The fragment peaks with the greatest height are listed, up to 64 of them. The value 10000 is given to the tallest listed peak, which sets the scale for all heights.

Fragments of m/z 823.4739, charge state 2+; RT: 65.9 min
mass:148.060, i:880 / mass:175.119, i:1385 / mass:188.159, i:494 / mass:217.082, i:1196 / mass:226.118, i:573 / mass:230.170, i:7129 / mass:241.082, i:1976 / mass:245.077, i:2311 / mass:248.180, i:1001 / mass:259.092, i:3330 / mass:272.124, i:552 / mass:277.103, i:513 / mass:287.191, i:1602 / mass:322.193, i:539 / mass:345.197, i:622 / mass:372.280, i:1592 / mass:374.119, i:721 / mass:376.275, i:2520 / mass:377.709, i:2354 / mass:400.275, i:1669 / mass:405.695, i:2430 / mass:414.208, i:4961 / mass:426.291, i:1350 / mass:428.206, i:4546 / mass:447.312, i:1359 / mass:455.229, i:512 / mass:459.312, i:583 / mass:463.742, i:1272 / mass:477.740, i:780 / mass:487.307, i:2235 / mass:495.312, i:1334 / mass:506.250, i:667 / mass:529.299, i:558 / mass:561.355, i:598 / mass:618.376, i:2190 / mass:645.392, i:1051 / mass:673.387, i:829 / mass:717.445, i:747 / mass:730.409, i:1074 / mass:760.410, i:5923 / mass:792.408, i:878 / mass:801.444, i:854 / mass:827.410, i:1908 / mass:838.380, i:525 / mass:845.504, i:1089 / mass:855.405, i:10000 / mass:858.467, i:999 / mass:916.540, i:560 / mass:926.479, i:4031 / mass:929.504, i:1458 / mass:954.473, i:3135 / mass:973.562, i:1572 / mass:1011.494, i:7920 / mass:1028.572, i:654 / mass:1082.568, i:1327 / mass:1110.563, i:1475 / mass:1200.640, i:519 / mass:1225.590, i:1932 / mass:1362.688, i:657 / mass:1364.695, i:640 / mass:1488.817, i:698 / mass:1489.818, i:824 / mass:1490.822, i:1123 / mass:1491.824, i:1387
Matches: {"[+229.1629]-GLSWGAGAVGNAK[+229.1629]": 0.99}
Mods: a TMT 6/10/11-plex tag on the N-terminus and a TMT 6/10/11-plex tag on K13
Bond coverage: 12 of 12
Protein's organism: Drosophila melanogaster
Neutral mass: 1644.933 Da
Explained peaks: [(230.170, "cleaved tag"), (376.275, "y1"), (487.307, "b3"), (618.376, "y4"), (400.275, "b2"), (287.191, "b1"), (372.280, "a2"), (973.562, "y9"), (929.504, "b8"), (447.312, "y2"), (845.504, "y7"), (730.409, "b5"), (645.392, "a4"), (858.467, "b7"), (801.444, "b6"), (673.387, "b4"), (717.445, "y5"), (1028.572, "b9"), (561.355, "y3"), (459.312, "a3"), (916.540, "y8")]

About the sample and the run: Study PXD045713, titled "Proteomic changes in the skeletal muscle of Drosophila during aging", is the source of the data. Organism: Drosophila melanogaster. Recorded for this sample: run type: fraction series; strain: w1118; material: thorax (skeletal muscle), male; mixed conditions: age 1 week and 8 weeks; fraction: 7. Proteins were digested with trypsin. The measurements used Orbitrap Fusion as the mass spectrometer and HCD for fragmentation.